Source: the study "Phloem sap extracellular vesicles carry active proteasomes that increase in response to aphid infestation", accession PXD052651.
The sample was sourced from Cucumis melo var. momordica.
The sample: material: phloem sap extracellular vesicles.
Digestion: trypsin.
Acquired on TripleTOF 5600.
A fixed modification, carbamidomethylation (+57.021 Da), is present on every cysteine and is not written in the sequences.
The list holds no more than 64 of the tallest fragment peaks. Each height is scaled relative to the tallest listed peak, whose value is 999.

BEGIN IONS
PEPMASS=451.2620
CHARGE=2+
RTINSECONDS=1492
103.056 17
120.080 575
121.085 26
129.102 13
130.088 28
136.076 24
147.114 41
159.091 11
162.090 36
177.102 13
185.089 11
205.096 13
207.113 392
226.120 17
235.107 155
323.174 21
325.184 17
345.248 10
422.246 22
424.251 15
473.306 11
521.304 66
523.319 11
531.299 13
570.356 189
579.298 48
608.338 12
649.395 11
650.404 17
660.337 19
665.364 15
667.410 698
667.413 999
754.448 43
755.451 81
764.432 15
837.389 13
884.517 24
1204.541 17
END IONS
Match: FSPPQVVK (0.99)
Mods: none | Calculated monoisotopic mass: 900.5069 Da | Share of listed intensity explained: 69% | Bond coverage: 6 of 7 | Residues the ladder does not order: none
Peak identities:
  120.080 immonium F
  121.085 immonium F M+1
  129.102 y1-H2O
  130.088 y1-NH3
  147.114 y1
  207.113 a2
  226.120 internal PQ
  235.107 b2
  325.184 internal PQV
  345.248 y3
  473.306 y4
  521.304 internal PPQVV
  570.356 y5
  667.413 y6
  754.448 y7